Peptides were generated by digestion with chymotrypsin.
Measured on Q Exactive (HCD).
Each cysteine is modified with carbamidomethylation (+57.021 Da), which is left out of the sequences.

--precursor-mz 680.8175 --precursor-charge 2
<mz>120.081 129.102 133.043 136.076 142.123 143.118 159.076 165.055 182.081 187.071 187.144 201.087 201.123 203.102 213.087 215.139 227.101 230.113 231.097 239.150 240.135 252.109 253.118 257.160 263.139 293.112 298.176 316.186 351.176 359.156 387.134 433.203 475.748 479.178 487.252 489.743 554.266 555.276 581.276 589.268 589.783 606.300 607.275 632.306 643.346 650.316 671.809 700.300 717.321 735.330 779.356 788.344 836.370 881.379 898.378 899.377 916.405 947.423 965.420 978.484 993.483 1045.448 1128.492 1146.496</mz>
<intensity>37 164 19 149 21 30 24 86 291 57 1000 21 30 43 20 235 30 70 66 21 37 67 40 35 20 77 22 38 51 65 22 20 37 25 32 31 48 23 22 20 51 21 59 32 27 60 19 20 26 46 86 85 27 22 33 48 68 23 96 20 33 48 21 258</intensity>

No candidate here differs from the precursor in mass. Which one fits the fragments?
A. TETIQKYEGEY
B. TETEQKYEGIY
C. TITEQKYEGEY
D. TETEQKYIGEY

Candidate C, TITEQKYEGEY.

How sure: firm
Fragment ions:
* 182.081 = y1
* 788.344 = y6
* 916.405 = y7
* 1045.448 = y8
* 1146.496 = y9
* 215.139 = b2
* 316.186 = b3
* 993.483 = b8
* 293.112 = y2-18
* 479.178 = y4-18
* 899.377 = y7-17
* 1128.492 = y9-18
* 298.176 = b3-18
* 555.276 = b5-18
* 581.276 = b10-18(2+)
* 187.144 = a2
* 671.809 = prec-18(2+)
* 159.076 = internal EG-28
* 187.071 = internal EG
* 203.102 = internal TE-28
* 213.087 = internal TE-18
* 231.097 = internal TE
* 257.160 = internal QK
* 359.156 = internal TEQ
* 487.252 = internal TEQK
* 136.076 = immonium Y